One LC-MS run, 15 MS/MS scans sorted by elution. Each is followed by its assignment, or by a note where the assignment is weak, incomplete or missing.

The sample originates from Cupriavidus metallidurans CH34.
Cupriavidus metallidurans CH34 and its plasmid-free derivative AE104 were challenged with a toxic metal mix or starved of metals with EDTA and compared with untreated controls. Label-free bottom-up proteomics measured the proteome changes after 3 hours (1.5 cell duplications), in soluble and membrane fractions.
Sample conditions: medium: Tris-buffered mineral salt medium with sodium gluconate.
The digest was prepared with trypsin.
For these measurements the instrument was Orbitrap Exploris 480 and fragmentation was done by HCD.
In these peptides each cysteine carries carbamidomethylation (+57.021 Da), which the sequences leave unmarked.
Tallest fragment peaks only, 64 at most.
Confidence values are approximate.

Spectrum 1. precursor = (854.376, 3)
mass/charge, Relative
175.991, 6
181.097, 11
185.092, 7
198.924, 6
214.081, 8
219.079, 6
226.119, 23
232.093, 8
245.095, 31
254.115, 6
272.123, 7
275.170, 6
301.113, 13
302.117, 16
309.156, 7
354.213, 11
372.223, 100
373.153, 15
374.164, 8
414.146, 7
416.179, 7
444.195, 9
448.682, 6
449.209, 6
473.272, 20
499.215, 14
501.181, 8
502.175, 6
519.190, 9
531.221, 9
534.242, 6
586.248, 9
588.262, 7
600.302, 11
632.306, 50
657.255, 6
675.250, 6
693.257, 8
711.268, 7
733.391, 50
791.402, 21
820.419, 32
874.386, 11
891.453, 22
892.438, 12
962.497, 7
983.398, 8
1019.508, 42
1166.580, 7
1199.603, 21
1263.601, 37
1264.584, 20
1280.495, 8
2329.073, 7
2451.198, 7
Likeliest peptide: SSGSMSSSPSSSGTAPM[+15.9949]GAASPYTPQK (confidence 90%)
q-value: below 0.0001
Species: Cupriavidus metallidurans
Fragment annotation:
275.170: y2 +QK
372.223: y3 +P
473.272: y4 +T
733.391: y6 +PY
820.419: y7 +S
891.453: y8 +A
962.497: y9 +A
1019.508: y10 +G
1263.601: y12 +PM[+15.9949]
632.306: y12²⁺
232.093: b3 +SSG
711.268: b8
354.213: y3-H2O
1199.603: y12-CH4SO
600.302: y12-CH4SO²⁺
214.081: b3-H2O
301.113: b4-H2O
519.190: b6-H2O
693.257: b8-H2O
1280.495: b15-H2O
185.092: int(SP)
219.079: int(SM)
226.119: int(PQ)
245.095: int(PM[+15.9949])
254.115: int(SSP-H2O)
272.123: int(SSP)
302.117: int(PM[+15.9949]G)
373.153: int(APM[+15.9949]G)
416.179: int(PSSSG)
531.221: int(PM[+15.9949]GAAS)

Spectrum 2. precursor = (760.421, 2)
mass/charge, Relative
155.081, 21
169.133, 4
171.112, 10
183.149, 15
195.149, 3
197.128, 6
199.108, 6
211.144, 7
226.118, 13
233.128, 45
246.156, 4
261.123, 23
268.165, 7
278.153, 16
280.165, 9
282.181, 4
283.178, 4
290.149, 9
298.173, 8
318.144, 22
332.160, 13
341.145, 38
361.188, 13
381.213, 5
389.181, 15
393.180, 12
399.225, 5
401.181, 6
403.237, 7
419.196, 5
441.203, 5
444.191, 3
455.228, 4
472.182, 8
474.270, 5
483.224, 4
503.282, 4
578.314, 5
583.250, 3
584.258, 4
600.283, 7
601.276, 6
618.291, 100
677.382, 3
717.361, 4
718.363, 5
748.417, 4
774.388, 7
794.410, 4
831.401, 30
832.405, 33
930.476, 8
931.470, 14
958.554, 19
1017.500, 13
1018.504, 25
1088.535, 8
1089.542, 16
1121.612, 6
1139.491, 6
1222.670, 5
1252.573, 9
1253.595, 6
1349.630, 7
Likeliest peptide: TPVTYPIAVTTQTK (confidence 90%)
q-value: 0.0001
Species: Cupriavidus metallidurans
Fragment annotation:
578.314: y5
677.382: y6 +V
748.417: y7 +A
958.554: y9 +PI
1121.612: y10 +Y
1222.670: y11 +T
199.108: b2 +TP
298.173: b3 +V
399.225: b4 +T
280.165: b3-H2O
381.213: b4-H2O
171.112: a2
Probable co-eluting peptide: IGPYASVGGVPQDMK, 2+, precursor 759.88. Ions: b3 268.165, y2 278.153, y3 393.180, y5 618.291, y6 717.361, y8 831.401, y9 930.476, y10 1017.500, y11 1088.535

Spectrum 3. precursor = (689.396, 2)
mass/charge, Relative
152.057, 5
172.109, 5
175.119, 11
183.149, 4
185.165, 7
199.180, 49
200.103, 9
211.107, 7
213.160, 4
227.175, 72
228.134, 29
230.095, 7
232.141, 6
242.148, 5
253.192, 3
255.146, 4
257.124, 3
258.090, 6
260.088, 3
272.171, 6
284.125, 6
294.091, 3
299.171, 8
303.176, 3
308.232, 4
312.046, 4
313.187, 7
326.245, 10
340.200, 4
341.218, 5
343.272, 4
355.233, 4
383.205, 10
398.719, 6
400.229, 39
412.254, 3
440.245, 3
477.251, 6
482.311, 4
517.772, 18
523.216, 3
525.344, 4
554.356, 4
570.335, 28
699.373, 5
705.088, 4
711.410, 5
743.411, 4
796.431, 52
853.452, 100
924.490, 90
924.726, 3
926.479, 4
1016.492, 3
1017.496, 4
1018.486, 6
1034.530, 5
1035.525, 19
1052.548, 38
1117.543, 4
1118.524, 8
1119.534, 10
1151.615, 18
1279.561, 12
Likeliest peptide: LLVQAGPEGLPAGR (confidence 99%)
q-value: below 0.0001
Species: Cupriavidus metallidurans
Fragment annotation:
175.119: y1 +R
232.141: y2 +G
303.176: y3 +A
400.229: y4 +P
570.335: y6 +GL
699.373: y7 +E
796.431: y8 +P
398.719: y8²⁺
853.452: y9 +G
924.490: y10 +A
1052.548: y11 +Q
1151.615: y12 +V
227.175: b2 +LL
326.245: b3 +V
525.344: b5 +QA
383.205: y4-NH3
1034.530: y11-H2O
1035.525: y11-NH3
517.772: y11-H2O²⁺
308.232: b3-H2O
199.180: a2
172.109: int(QA-CO)
185.165: int(LV-CO)
200.103: int(QA)
213.160: int(LV)
228.134: int(VQ)
257.124: int(QAG)
284.125: int(GPE)
299.171: int(VQA)
341.218: int(LVQ)
412.254: int(LVQA)

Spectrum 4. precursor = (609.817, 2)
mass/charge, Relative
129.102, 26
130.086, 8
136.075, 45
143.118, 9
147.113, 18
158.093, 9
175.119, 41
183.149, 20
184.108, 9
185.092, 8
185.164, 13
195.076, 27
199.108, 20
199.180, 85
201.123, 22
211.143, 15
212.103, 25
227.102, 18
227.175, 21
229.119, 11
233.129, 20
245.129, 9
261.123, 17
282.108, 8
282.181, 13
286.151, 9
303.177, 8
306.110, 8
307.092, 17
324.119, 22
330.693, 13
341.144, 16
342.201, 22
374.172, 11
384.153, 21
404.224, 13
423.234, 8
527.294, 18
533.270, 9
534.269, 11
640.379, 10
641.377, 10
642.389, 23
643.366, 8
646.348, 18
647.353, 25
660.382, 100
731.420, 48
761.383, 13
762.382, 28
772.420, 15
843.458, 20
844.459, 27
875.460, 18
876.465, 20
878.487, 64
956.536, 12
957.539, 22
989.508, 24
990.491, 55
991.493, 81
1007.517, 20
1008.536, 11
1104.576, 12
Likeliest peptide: NPEFAPFIQR (confidence 99%)
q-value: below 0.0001
Species: Cupriavidus metallidurans
Fragment annotation:
175.119: y1 +R
303.177: y2 +Q
660.382: y5 +PFI
330.693: y5²⁺
731.420: y6 +A
878.487: y7 +F
1007.517: y8 +E
1104.576: y9 +P
212.103: b2 +NP
341.144: b3 +E
158.093: y1-NH3
286.151: y2-NH3
989.508: y8-H2O
990.491: y8-NH3
195.076: b2-NH3
324.119: b3-NH3
184.108: a2
374.172: int(PEF)
Probable co-eluting peptide: LIDIDIETAGR, 2+, precursor 608.33. Ions: b2 227.175, b3 342.201, y4 404.224, y5 533.270, y6 646.348

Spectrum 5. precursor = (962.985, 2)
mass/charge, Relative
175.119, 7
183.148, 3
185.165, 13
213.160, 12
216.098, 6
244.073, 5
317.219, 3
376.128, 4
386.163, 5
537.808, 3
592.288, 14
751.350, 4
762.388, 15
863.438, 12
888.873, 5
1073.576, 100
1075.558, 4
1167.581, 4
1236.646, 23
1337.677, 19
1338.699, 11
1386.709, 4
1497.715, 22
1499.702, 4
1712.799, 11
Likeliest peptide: IVSQCTYPLTGIGCVTR (confidence 99%)
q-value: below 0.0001
Species: Cupriavidus metallidurans
Fragment annotation:
175.119: y1 +R
592.288: y5
762.388: y7 +GI
863.438: y8 +T
1073.576: y10 +PL
1236.646: y11 +Y
1337.677: y12 +T
1497.715: y13 +C
1712.799: y15 +SQ
213.160: b2 +IV
185.165: a2
216.098: int(SQ)
376.128: int(SQC)

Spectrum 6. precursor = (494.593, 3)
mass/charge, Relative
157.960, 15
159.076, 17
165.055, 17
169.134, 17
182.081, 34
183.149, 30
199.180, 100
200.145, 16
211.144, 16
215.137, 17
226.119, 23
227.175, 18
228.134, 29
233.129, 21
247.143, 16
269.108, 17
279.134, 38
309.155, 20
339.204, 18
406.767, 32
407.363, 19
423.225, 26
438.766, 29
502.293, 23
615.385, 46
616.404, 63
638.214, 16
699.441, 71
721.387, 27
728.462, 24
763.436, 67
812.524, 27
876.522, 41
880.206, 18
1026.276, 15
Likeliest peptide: SAYPQTLNLAFEK (confidence 90%)
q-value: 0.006
Species: Cupriavidus metallidurans
Fragment annotation:
423.225: y3 +FEK
721.387: y6 +NLA
159.076: b2 +SA

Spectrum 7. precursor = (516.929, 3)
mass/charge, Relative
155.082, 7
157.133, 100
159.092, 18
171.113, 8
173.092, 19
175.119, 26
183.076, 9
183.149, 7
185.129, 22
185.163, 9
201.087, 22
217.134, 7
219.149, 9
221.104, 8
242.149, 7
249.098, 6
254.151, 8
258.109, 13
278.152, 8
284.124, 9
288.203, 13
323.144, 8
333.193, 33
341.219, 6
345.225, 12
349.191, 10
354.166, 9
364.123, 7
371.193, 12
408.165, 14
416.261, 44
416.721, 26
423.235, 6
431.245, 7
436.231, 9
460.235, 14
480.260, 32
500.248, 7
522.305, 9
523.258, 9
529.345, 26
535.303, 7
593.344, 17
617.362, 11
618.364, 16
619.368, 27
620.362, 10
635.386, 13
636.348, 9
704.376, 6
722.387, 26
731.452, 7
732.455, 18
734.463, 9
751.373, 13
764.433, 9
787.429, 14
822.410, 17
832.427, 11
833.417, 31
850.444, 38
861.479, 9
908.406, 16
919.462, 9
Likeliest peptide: [-17.0265]-QHDWHQVLVFTR (confidence 90%)
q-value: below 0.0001
Species: Cupriavidus metallidurans
Fragment annotation:
175.119: y1 +R
423.235: y3 +FT
522.305: y4 +V
635.386: y5 +L
249.098: b2 +[-17.0265]-QH
364.123: b3 +D
408.165: b6²⁺ +WHQ
618.364: y5-NH3
221.104: a2
159.092: immonium W
Probable co-eluting peptide: GQHLVEEDLLAAVR, 3+, precursor 517.28. Ions: b3 323.144, y3 345.225, y4 416.261, b4 436.231, y5 529.345, b8 908.406

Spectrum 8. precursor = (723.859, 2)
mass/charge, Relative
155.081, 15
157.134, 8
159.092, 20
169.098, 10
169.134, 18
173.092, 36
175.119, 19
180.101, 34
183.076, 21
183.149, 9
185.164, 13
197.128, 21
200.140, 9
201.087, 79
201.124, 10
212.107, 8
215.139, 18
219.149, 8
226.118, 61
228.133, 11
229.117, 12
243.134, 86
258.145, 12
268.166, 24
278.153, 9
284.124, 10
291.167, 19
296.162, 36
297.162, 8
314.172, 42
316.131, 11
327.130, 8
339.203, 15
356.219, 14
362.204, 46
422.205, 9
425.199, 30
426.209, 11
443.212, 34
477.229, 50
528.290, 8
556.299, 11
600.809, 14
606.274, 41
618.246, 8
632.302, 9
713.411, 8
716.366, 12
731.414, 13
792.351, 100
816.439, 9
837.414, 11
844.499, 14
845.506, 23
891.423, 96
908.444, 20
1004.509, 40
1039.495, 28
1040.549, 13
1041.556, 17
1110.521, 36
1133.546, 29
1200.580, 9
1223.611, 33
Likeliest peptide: EALEIVWEDAGSK (confidence 99%)
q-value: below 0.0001
Species: Cupriavidus metallidurans
Fragment annotation:
291.167: y3 +GSK
362.204: y4 +A
477.229: y5 +D
606.274: y6 +E
792.351: y7 +W
891.423: y8 +V
1004.509: y9 +I
1133.546: y10 +E
201.087: b2 +EA
314.172: b3 +L
443.212: b4 +E
556.299: b5 +I
183.076: b2-H2O
296.162: b3-H2O
425.199: b4-H2O
173.092: a2
215.139: int(LE-CO)
243.134: int(LE)
316.131: int(WE)
356.219: int(LEI)
159.092: immonium W

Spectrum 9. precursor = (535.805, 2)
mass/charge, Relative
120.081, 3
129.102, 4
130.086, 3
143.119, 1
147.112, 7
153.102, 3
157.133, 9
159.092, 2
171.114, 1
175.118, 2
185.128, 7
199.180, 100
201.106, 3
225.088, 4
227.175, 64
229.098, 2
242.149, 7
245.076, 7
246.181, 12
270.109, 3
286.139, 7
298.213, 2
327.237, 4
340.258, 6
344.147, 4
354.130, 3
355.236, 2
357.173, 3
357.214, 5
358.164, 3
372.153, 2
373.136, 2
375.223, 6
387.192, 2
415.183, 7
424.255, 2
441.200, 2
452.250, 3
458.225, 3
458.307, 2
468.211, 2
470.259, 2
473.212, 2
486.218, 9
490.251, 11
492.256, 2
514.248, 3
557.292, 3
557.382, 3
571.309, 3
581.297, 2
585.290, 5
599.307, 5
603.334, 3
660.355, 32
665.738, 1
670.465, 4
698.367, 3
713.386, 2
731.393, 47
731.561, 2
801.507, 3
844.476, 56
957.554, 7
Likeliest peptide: GDPMLVVALR (confidence 90%)
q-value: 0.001
Species: Cupriavidus metallidurans
Fragment annotation:
175.118: y1 +R
458.307: y4 +VAL
557.382: y5 +V
670.465: y6 +L
801.507: y7 +M
270.109: b3 +GDP
Probable co-eluting peptide: LLLAGLDEVK, 2+, precursor 535.83. Ions: y1 147.112, b2 227.175, y2 246.181, b3 340.258, y3 375.223, y4 490.251, y5 603.334, y6 660.355, y7 731.393, y8 844.476

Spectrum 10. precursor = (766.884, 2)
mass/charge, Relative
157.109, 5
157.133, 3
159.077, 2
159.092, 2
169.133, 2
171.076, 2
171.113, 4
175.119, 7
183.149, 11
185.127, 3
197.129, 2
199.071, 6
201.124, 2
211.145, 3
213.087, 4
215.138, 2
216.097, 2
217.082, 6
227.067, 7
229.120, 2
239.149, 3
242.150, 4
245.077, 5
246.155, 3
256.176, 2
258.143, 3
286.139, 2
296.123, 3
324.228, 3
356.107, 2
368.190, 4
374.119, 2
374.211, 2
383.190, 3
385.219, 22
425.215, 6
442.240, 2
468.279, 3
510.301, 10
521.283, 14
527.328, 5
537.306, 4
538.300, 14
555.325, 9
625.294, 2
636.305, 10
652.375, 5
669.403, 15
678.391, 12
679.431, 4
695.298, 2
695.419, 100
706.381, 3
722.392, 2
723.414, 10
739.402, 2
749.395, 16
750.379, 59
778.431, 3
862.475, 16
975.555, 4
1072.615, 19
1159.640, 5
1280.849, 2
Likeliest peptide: EDESPILLDFGAAR (confidence 99%)
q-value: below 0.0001
Species: Cupriavidus metallidurans
Fragment annotation:
175.119: y1 +R
246.155: y2 +A
374.211: y4 +GA
521.283: y5 +F
636.305: y6 +D
749.395: y7 +L
862.475: y8 +L
975.555: y9 +I
1072.615: y10 +P
1159.640: y11 +S
245.077: b2 +ED
374.119: b3 +E
157.109: y1-H2O
227.067: b2-H2O
356.107: b3-H2O
217.082: a2
324.228: int(PIL)

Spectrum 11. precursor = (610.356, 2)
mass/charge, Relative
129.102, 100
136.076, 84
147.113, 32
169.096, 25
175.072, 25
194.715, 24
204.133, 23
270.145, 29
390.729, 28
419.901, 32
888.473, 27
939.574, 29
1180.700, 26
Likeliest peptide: KISFTGSVPVGK (confidence 60%)
Fragment annotation:
147.113: y1 +K
204.133: y2 +G
129.102: y1-H2O

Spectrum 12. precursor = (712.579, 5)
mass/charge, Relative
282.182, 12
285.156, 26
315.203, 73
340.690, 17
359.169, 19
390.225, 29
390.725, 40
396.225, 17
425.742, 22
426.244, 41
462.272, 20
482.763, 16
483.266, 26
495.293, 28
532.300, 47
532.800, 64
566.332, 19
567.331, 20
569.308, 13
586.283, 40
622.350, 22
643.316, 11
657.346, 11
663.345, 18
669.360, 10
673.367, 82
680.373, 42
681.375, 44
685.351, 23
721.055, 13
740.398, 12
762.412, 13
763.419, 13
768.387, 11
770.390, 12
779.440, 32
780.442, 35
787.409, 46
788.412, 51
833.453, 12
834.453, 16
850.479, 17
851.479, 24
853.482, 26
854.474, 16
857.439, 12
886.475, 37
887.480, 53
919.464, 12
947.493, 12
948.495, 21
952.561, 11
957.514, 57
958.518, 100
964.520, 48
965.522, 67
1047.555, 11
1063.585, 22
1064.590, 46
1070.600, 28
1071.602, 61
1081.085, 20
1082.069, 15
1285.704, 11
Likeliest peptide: KDGEGVVTAADIELPHDVEIINPGHVIAHLSAGGK (confidence 90%)
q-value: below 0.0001
Species: Cupriavidus metallidurans
Fragment annotation:
532.300: y6
669.360: y7 +H
740.398: y8 +A
853.482: y9 +I
952.561: y10 +V
622.350: y13²⁺ +PGH
1081.085: y21²⁺
721.055: y21³⁺
586.283: b6
685.351: b7 +V
857.439: b9 +TA
643.316: b13²⁺
1047.555: b30³⁺
1071.602: y11-H2O
768.387: b8-H2O

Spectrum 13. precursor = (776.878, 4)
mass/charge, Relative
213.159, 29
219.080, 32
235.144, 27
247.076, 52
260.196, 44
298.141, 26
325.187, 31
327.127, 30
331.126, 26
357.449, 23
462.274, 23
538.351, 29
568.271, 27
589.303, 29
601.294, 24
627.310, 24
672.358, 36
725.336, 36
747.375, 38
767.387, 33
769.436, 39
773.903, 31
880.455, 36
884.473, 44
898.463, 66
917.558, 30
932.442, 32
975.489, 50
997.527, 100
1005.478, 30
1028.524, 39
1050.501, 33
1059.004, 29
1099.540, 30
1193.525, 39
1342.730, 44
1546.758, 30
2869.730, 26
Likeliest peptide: SNESKPVVGVVM[+15.9949]GSSSDWDVMQHAVAMLK (confidence 85%)
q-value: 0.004
Species: Cupriavidus metallidurans
Fragment annotation:
260.196: y2 +LK
462.274: y4 +AM
769.436: y7 +HAV
1028.524: y9 +MQ
331.126: b3 +SNE
898.463: b9
997.527: b10 +V
725.336: b7-NH3
880.455: b9-H2O

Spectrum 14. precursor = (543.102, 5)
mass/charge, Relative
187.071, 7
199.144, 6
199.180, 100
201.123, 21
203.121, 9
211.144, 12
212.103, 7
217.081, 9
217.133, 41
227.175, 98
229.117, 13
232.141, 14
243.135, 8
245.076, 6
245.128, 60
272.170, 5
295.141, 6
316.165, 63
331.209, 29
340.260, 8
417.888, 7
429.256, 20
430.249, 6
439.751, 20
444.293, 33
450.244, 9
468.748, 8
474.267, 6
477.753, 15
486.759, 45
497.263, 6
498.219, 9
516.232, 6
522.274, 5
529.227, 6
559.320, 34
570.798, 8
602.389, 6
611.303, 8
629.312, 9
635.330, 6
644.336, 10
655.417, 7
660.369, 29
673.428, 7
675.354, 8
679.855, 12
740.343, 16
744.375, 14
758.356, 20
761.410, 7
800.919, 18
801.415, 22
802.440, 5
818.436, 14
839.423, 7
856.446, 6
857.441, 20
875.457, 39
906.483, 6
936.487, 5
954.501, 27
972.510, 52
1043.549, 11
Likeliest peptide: LLLAHQPQPILEAFFDHAELRPR (confidence 99%)
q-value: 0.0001
Species: Cupriavidus metallidurans
Fragment annotation:
272.170: y2 +PR
439.751: y7²⁺
497.263: y8²⁺ +D
570.798: y9²⁺ +F
644.336: y10²⁺ +F
679.855: y11²⁺ +A
744.375: y12²⁺ +E
800.919: y13²⁺ +L
857.441: y14²⁺ +I
227.175: b2 +LL
340.260: b3 +L
635.330: y10-H2O²⁺
199.180: a2
450.244: int(LAHQ)
801.415: y13²⁺+i
Probable co-eluting peptide: LIIPFAPGGTTDIVGR, 3+, precursor 542.98. Ions: y2 232.141, y3 331.209, y4 444.293, y5 559.320, b6 655.417, y6 660.369, y7 761.410, y8 818.436, y9 875.457, y10 972.510, y11 1043.549

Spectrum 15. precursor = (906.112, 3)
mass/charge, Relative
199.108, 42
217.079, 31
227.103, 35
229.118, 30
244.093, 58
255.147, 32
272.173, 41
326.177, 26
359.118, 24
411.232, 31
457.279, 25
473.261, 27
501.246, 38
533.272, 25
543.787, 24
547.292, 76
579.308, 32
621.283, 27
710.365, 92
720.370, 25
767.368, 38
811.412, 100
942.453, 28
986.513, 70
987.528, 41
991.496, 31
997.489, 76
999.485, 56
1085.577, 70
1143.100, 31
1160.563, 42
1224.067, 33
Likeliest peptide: SLYHPIFQVIDQDYWTYGFAPR (confidence 90%)
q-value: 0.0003
Species: Cupriavidus metallidurans
Fragment annotation:
272.173: y2 +PR
547.292: y5 +GFA
710.365: y6 +Y
811.412: y7 +T
997.489: y8 +W
1160.563: y9 +Y
501.246: b4
986.513: b8
1085.577: b9 +V
255.147: y2-NH3
229.118: int(ID)
244.093: int(DQ)
359.118: int(DQD)